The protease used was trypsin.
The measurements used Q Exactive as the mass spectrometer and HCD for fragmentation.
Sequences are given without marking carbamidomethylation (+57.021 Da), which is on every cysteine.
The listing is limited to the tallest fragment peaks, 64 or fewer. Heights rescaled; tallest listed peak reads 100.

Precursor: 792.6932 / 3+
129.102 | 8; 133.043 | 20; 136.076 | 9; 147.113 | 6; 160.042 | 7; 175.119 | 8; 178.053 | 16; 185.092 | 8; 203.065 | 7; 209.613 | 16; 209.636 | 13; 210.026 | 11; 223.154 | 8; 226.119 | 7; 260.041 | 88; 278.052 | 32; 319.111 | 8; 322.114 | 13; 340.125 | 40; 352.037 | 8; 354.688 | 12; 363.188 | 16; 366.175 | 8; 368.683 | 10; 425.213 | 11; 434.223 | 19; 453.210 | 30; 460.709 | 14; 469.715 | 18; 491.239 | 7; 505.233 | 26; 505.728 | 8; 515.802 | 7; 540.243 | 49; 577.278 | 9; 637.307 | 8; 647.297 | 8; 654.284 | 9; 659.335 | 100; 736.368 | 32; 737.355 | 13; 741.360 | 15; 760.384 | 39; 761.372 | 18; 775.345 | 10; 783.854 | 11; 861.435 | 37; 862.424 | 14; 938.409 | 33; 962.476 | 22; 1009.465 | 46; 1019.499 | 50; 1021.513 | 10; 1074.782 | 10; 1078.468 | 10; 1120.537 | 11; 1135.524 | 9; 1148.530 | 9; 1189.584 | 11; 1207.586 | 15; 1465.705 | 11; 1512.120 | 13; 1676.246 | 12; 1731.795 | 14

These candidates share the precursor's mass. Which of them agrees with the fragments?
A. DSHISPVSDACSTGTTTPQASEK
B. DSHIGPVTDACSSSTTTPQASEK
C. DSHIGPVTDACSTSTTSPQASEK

Option A: DSHISPVSDACSTGTTTPQASEK. Count the b and y ions that match: 20 for A, 10 for B and 7 for C.

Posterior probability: 99%
Assigned peaks: 147.113 (y1), 363.188 (y3), 434.223 (y4), 659.335 (y6), 760.384 (y7), 861.435 (y8), 962.476 (y9), 1019.499 (y10), 1120.537 (y11), 1207.586 (y12), 203.065 (b2), 340.125 (b3), 453.210 (b4), 540.243 (b5), 736.368 (b7), 368.683 (b7^2), 938.409 (b9), 469.715 (b9^2), 1009.465 (b10), 505.233 (b10^2), 129.102 (y1-18), 1189.584 (y12-18), 322.114 (b3-18), 460.709 (b9-18^2), 425.213 (a4), 185.092 (internal-SP), 226.119 (internal-PQ), 133.043 (Imm-C(cam))